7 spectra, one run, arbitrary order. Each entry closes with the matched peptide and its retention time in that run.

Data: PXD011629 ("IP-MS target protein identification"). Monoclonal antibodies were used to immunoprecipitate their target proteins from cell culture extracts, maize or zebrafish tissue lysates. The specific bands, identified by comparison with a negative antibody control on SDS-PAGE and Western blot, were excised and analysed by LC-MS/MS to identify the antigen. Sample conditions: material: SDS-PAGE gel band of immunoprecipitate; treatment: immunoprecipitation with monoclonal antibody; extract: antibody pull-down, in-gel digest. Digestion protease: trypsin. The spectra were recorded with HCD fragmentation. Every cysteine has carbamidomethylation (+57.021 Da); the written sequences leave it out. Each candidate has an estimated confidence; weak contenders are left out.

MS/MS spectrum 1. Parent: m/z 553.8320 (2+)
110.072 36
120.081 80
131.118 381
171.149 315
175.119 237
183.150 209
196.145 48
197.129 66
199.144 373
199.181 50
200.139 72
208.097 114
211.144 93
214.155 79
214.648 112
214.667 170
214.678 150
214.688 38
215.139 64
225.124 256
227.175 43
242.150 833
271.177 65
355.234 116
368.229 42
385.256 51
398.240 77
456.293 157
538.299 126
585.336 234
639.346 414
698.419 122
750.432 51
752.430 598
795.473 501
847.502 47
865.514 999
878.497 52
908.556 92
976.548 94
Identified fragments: 175.119 (y1 +R), 538.299 (y4 +SYL), 639.346 (y5 +T), 752.430 (y6 +L), 865.514 (y7 +I), 242.150 (b2 +LQ), 355.234 (b3 +I), 271.177 (y2-NH3), 847.502 (y7-H2O), 976.548 (y8-NH3), 225.124 (b2-NH3), 214.155 (a2), 197.129 (internal-LT-H2O), 199.181 (internal-IL-CO), 215.139 (internal-LT), 227.175 (internal-IL)
Possible identities:
#1 LQILTSYLR | 0.99
Further peaks fit a co-eluting peptide: VVLPIEAPIR [z=2] - 199.144 (b2), 385.256 (y3), 456.293 (y4), 585.336 (y5), 698.419 (y6), 795.473 (y7), 908.556 (y8)
Recorded at 48.3 min

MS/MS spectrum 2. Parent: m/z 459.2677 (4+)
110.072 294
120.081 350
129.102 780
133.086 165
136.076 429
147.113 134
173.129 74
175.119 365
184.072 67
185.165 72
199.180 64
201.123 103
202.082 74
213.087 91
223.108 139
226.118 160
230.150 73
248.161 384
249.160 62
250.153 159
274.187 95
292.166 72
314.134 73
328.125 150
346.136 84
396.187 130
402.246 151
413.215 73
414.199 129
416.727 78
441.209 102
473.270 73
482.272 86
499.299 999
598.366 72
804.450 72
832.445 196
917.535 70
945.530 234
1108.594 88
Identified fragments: 175.119 (y1 +R), 274.187 (y2 +V), 402.246 (y3 +Q), 499.299 (y4 +P), 250.153 (y4^2), 598.366 (y5 +V), 832.445 (b6), 416.727 (b6^2), 945.530 (b7 +I), 473.270 (b7^2), 1108.594 (b8 +Y), 482.272 (y4-NH3), 804.450 (a6), 917.535 (a7), 226.118 (internal-PQ), 292.166 (internal-YK), 110.072 (H immonium), 136.076 (Y immonium)
Possible identities:
#1 HYRLYVIYKVPQVR | 0.99
Recorded at 40.9 min

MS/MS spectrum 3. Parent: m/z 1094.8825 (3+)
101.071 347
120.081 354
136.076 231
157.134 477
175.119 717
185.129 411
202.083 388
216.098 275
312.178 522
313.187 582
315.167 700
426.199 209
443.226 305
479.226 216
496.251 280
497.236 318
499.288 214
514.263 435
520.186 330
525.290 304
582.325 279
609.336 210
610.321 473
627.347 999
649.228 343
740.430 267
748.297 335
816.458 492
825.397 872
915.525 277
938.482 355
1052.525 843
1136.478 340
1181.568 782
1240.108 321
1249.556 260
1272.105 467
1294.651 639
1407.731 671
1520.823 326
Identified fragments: 175.119 (y1 +R), 312.178 (y2 +H), 525.290 (y4 +NV), 825.397 (y7 +GNE), 938.482 (y8 +L), 1052.525 (y9 +N), 1181.568 (y10 +E), 1294.651 (y11 +L), 1407.731 (y12 +L), 1520.823 (y13 +L), 1272.105 (y21^2), 185.129 (b2 +AL), 313.187 (b3 +Q), 514.263 (b5 +SN), 627.347 (b6 +I), 740.430 (b7 +I), 1240.108 (y21-CH4SO^2), 496.251 (b5-H2O), 497.236 (b5-NH3), 609.336 (b6-H2O), 610.321 (b6-NH3), 157.134 (a2), 202.083 (internal-SN), 216.098 (internal-QS), 315.167 (internal-SNI), 443.226 (internal-LQSN), 520.186 (internal-PFCD), 649.228 (internal-PFCDE), 748.297 (internal-PFCDEV), 101.071 (Q immonium), 120.081 (F immonium)
Possible identities:
#1 ALQSNIIPFCDEVM(ox)QLLLENLGNENVHR | 0.99
Recorded at 67.2 min

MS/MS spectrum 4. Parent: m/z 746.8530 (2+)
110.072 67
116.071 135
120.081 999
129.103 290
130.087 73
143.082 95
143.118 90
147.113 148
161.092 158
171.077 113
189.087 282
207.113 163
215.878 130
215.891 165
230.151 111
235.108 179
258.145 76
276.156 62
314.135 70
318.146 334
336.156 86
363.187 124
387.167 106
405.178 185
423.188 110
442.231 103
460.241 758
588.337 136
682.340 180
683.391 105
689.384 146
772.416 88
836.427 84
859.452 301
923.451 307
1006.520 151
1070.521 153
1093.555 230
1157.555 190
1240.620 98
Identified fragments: 147.113 (y1 +K), 276.156 (y2 +E), 363.187 (y3 +S), 460.241 (y4 +P), 588.337 (y5 +K), 689.384 (y6 +T), 836.427 (y7 +M(ox)), 923.451 (y8 +S), 1070.521 (y9 +F), 1157.555 (y10 +S), 189.087 (b2 +ST), 336.156 (b3 +F), 423.188 (b4 +S), 129.103 (y1-H2O), 130.087 (y1-NH3), 258.145 (y2-H2O), 442.231 (y4-H2O), 772.416 (y7-CH4SO), 859.452 (y8-CH4SO), 1006.520 (y9-CH4SO), 1093.555 (y10-CH4SO), 1240.620 (y11-CH4SO), 171.077 (b2-H2O), 318.146 (b3-H2O), 405.178 (b4-H2O), 161.092 (a2), 207.113 (internal-FS-CO), 230.151 (internal-TK), 235.108 (internal-FS), 314.135 (internal-PSE), 120.081 (F immonium)
Possible identities:
#1 STFSFSM(ox)TKPSEK | 0.99
Recorded at 32.1 min

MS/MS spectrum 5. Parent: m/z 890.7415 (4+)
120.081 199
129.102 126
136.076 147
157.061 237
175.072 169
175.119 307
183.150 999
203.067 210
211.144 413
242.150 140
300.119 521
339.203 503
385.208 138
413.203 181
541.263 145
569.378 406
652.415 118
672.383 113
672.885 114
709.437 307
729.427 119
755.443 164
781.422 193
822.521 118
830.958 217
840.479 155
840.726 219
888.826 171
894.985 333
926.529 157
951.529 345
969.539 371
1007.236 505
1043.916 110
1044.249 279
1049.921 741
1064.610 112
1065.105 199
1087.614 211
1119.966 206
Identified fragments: 175.119 (y1 +R), 569.378 (y5), 755.443 (y7 +GE), 781.422 (y14^2), 830.958 (y15^2 +V), 894.985 (y16^2 +Q), 951.529 (y17^2 +L), 672.383 (y18^3 +L), 1064.610 (y19^2 +L), 888.826 (y23^3), 926.529 (y24^3 +I), 969.539 (y25^3 +E), 1007.236 (y26^3 +L), 1049.921 (y27^3 +Q), 1087.614 (y28^3 +I), 1119.966 (y29^3 +P), 203.067 (b2 +SD), 300.119 (b3 +P), 413.203 (b4 +I), 541.263 (b5 +Q), 175.072 (a2), 385.208 (a4), 183.150 (internal-PI-CO), 211.144 (internal-PI), 242.150 (internal-IQ), 339.203 (internal-PIQ), 120.081 (F immonium), 1065.105 (y19^2 13C)
Possible identities:
#1 SDPIQLEIHRGWLLLQVSSRVFTEGEPLALR | 0.99
Recorded at 67.2 min

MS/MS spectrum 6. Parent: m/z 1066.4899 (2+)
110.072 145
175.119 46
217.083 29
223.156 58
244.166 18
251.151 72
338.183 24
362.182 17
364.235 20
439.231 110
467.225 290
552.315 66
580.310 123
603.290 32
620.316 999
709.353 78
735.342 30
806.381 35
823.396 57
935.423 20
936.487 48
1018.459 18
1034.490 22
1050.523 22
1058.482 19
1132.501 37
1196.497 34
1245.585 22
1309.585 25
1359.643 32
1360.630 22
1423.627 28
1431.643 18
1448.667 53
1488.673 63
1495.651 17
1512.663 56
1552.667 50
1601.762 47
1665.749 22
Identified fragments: 175.119 (y1 +R), 338.183 (y2 +Y), 620.316 (y5 +PGQ), 735.342 (y6 +D), 806.381 (y7 +A), 935.423 (y8 +E), 1196.497 (y10 +NM(ox)), 1309.585 (y11 +L), 1423.627 (y12 +N), 1552.667 (y13 +E), 1665.749 (y14 +I), 217.083 (b2 +SE), 467.225 (b4 +LH), 580.310 (b5 +I), 709.353 (b6 +E), 823.396 (b7 +N), 936.487 (b8 +L), 1050.523 (b9 +N), 1512.663 (b13), 603.290 (y5-NH3), 1018.459 (y9-CH4SO), 1132.501 (y10-CH4SO), 1245.585 (y11-CH4SO), 1488.673 (y13-CH4SO), 1601.762 (y14-CH4SO), 1448.667 (b13-CH4SO), 1495.651 (b13-NH3), 439.231 (a4), 552.315 (a5), 1034.490 (parent-CH4SO^2), 223.156 (internal-LH-CO), 251.151 (internal-LH), 364.235 (internal-LHI), 110.072 (H immonium)
Possible identities:
#1 SELHIENLNM(ox)EADPGQYR | 0.99
Recorded at 37.8 min

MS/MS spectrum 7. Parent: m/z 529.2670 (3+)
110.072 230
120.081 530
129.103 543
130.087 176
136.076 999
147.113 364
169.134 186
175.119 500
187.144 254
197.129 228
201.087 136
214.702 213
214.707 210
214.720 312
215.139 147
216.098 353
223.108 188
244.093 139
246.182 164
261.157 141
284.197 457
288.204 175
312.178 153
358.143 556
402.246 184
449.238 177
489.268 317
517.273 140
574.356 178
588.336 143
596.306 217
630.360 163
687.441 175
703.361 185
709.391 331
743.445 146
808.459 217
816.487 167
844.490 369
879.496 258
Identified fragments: 175.119 (y1 +R), 312.178 (y2 +H), 449.238 (y3 +H), 596.306 (y4 +F), 709.391 (y5 +L), 808.459 (y6 +V), 879.496 (y7 +A), 284.197 (internal-AVL), 110.072 (H immonium), 120.081 (F immonium), 136.076 (Y immonium)
Possible identities:
#1 ASYGEAQAVLFHHR | 0.99
Recorded at 37.7 min